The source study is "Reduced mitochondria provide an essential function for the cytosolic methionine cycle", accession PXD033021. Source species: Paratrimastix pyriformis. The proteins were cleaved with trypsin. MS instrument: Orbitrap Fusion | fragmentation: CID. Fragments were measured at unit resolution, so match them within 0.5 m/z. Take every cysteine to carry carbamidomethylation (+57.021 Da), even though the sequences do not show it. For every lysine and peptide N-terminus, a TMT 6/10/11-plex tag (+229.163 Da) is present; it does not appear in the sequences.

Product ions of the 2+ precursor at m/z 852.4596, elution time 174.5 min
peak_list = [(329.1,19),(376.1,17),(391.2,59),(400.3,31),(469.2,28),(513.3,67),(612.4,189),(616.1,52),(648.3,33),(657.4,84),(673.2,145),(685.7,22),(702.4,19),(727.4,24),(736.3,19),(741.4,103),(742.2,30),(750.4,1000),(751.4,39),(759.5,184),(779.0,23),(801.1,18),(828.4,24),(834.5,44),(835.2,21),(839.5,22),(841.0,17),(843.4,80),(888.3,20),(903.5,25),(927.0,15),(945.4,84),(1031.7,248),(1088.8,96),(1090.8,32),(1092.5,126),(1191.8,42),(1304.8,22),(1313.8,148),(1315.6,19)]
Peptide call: VALVFSGQGPQWW 0.99
Mods: only the fixed ones; Calculated mass: 1702.9034 Da; Precursor error: +0.7 ppm; Cleavages seen: 8 of 12; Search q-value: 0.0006; Order taken from the database: V1-A2, S6-G7, P10-Q11
Fragment annotation:
| m/z | ion |
|---|---|
| 391.2 | y2 |
| 400.3 | b2 |
| 513.3 | b3 |
| 612.4 | b4 |
| 616.1 | y4 |
| 673.2 | y5 |
| 741.4 | b5-18 |
| 742.2 | b5-18 13C |
| 759.5 | b5 |
| 828.4 | b6-18 |
| 843.4 | precursor-18^2 |
| 903.5 | b7 |
| 945.4 | y8 |
| 1031.7 | b8 |
| 1088.8 | b9 |
| 1092.5 | y9 |
| 1191.8 | y10 |
| 1304.8 | y11 |
| 1313.8 | b11 |